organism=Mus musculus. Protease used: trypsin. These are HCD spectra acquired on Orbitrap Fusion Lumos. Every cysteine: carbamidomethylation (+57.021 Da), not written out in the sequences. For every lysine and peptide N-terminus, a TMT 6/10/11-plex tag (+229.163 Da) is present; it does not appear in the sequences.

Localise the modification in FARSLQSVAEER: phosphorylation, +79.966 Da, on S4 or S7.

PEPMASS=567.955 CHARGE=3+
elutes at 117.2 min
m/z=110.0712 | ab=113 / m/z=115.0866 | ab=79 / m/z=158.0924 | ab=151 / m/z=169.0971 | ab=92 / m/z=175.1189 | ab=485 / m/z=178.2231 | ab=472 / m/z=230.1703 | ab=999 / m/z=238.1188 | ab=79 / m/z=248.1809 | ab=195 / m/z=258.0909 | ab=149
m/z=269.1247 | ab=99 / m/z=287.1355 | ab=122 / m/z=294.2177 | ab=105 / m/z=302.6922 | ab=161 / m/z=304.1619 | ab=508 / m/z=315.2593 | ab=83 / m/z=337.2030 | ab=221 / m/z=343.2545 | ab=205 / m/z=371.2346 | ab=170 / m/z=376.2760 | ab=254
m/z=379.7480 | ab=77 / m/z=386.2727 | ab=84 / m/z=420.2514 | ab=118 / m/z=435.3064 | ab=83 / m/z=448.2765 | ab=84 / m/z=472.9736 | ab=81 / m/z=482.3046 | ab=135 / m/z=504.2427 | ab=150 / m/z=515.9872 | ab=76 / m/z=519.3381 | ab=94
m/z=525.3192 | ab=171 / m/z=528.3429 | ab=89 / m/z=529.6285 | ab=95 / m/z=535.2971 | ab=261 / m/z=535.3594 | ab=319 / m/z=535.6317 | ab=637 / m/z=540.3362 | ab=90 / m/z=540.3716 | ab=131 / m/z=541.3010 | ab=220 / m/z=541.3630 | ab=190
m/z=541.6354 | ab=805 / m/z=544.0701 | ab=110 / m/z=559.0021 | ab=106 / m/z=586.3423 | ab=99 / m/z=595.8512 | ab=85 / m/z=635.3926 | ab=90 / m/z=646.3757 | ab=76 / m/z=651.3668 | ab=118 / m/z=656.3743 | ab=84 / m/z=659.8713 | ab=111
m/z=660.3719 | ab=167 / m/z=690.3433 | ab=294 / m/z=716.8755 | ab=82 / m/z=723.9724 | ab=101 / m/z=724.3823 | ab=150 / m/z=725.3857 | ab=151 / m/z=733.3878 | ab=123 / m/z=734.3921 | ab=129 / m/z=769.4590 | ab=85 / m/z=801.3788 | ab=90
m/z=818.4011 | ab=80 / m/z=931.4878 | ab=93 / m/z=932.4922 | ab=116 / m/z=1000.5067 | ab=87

The modified site is S4, giving FARS[Phospho]LQSVAEER. The site that agrees with y6 at 690.3433, y7 at 818.4011 and y8 at 931.4878 is S4 and not S7.

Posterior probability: 0.99
Fragment ions: y1-NH3 (158.0924), y1 (175.1189), whole tag (230.1703), y2-NH3 (287.1355), b3 2+ (302.6922), y2 (304.1619), b4-H3PO4 2+ (337.2030), b2 (448.2765), y4 (504.2427), precursor-H3PO4 3+ (535.2971), b9-H3PO4 2+ (586.3423), y6 (690.3433), y7-NH3 (801.3788), y7 (818.4011), y8 (931.4878), y9-H3PO4 (1000.5067)